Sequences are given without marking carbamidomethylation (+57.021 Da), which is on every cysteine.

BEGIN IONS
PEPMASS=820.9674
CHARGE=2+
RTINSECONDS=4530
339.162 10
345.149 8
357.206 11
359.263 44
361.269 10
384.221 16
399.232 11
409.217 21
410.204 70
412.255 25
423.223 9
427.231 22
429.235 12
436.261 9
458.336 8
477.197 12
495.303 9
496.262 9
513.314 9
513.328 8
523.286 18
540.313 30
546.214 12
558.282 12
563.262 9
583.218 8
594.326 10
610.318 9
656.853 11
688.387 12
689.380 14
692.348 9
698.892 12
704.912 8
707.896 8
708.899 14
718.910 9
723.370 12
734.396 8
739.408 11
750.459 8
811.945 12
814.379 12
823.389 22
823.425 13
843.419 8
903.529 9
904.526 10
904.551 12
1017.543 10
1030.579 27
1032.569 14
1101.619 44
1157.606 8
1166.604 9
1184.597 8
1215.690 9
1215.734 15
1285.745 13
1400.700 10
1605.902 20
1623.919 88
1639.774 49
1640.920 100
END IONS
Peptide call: QVQALAQTIDDVVLK (99%)
Modified residues: none
Error: +3.5 ppm
Matched intensity: 46%
Backbone bonds with an ion: 8 of 14
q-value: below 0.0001
Taxon: Flavobacterium johnsoniae
Neutral mass: 1639.920 Da
Matched peaks:
ion	m/z
y3	359.26
y4	458.34
y6	688.39
y9	1030.58
y10	1101.62
y12	1285.75
b4	427.23
b5	540.31
b7	739.41
y13-NH3++	698.89
b3-NH3	339.16
b4-H2O	409.22
b4-NH3	410.20
b5-NH3	523.29
b6-NH3	594.33
b8-NH3	823.43
precursor-H2O++	811.95
precursor	1640.92
internal-VQAL	412.26

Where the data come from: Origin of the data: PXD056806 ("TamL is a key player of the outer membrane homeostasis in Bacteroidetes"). The sample was prepared from Flavobacterium johnsoniae. Conditions of this sample: medium: CYE medium. The proteins were cleaved with trypsin. Note that the instrument was timsTOF Pro.